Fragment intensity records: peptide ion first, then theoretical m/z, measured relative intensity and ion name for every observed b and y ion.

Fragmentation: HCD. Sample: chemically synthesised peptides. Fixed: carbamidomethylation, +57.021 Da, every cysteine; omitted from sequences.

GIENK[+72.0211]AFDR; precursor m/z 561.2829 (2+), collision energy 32
171.113, 787 "b2+"
175.119, 753 "y1+"
290.146, 265 "y2+"
300.155, 131 "b3+"
354.687, 59 "y5++"
411.709, 18 "y6++"
414.198, 62 "b4+"
416.714, 6 "b7++"
437.214, 468 "y3+"
476.230, 50 "y7++"
508.251, 945 "y4+"
532.772, 6 "y8++"
614.314, 56 "b5+"
685.352, 24 "b6+"
708.367, 367 "y5+"
822.410, 793 "y6+"
832.420, 2 "b7+"
947.447, 6 "b8+"
951.453, 1000 "y7+"

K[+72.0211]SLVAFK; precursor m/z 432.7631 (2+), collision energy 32
147.113, 1000 "y1+"
288.155, 196 "b2+"
294.181, 303 "y2+"
365.218, 335 "y3+"
401.239, 190 "b3+"
464.287, 206 "y4+"
500.308, 70 "b4+"
571.345, 36 "b5+"
577.371, 282 "y5+"
664.403, 432 "y6+"

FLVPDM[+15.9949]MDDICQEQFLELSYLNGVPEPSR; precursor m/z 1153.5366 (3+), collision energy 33
175.119, 489 "y1+"
261.160, 413 "b2+"
359.204, 303 "y3+"
585.299, 1000 "y5+"
684.367, 115 "y6+"
741.389, 188 "y7+"
855.432, 242 "y8+"
1131.579, 302 "y10+"
1193.522, 152 "b10+"
1218.611, 171 "y11+"
1331.695, 218 "y12+"

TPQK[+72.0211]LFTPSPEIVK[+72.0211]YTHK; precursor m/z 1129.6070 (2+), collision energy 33
199.108, 82 "b2+"
284.172, 157 "y2+"
327.166, 130 "b3+"
385.219, 103 "y3+"
527.282, 583 "b4+"
548.283, 174 "y4+"
593.827, 37 "y9++"
640.366, 347 "b5+"
748.399, 236 "y5+"
787.435, 156 "b6+"
847.467, 149 "y6+"
888.483, 88 "b7+"
960.551, 52 "y7+"
1186.647, 215 "y9+"
1273.679, 91 "y10+"
1370.731, 1000 "y11+"
1471.779, 319 "y12+"
1618.848, 310 "y13+"
1731.932, 170 "y14+"